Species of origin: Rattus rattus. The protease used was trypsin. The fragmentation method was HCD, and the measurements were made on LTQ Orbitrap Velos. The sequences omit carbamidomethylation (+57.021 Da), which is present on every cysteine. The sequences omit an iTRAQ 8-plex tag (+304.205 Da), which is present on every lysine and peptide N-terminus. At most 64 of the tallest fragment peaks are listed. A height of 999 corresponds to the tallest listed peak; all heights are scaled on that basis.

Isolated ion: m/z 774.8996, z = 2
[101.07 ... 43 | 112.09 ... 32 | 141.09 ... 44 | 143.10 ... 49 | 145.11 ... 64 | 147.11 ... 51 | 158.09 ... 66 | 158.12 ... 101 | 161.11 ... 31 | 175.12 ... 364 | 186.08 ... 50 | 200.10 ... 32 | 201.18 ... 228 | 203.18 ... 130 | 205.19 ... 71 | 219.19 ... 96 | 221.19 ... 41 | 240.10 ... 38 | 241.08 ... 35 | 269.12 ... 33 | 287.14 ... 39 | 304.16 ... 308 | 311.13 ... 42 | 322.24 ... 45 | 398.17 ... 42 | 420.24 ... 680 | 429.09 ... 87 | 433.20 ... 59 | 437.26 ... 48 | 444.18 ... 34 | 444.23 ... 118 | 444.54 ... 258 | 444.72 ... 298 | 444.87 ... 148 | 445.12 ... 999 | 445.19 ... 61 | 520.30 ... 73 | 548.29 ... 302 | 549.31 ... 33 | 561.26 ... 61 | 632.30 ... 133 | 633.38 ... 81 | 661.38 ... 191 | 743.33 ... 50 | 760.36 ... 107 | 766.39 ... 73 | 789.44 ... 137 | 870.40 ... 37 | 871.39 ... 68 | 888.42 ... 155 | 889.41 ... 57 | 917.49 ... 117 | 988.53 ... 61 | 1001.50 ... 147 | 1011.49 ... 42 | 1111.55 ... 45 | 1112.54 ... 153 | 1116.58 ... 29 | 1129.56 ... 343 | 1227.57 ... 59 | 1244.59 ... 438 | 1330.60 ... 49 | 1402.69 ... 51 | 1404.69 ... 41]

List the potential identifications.
#1 DQLQQAQEER: 99%

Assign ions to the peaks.
420.24 -> b1 | 175.12 -> y1 | 1129.56 -> y9 | 304.16 -> y2 | 548.29 -> b2 | 661.38 -> b3 | 888.42 -> y7 | 1112.54 -> y9-NH3 | 1001.50 -> y8 | 789.44 -> b4 | 632.30 -> y5 | 917.49 -> b5 | 760.36 -> y6 | 633.38 -> a3 | 520.30 -> a2 | 766.39 -> p-NH3++ | 871.39 -> y7-NH3 | 158.09 -> y1-NH3 | 561.26 -> y4 | 988.53 -> b6 | 433.20 -> y3 | 889.41 -> y7 iso1 | 743.33 -> y6-NH3 | 1111.55 -> y9-H2O | 101.07 -> Imm-Q | 287.14 -> y2-NH3 | 870.40 -> y7-H2O | 549.31 -> b2 iso1 | 200.10 -> internal QA | 112.09 -> Imm-R-NH3

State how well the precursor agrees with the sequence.
Using the theoretical m/z of 774.8996, one obtains an error of 0.0 ppm.

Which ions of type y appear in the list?
y1, y2, y3, y4, y5, y6, y7, y8 and y9.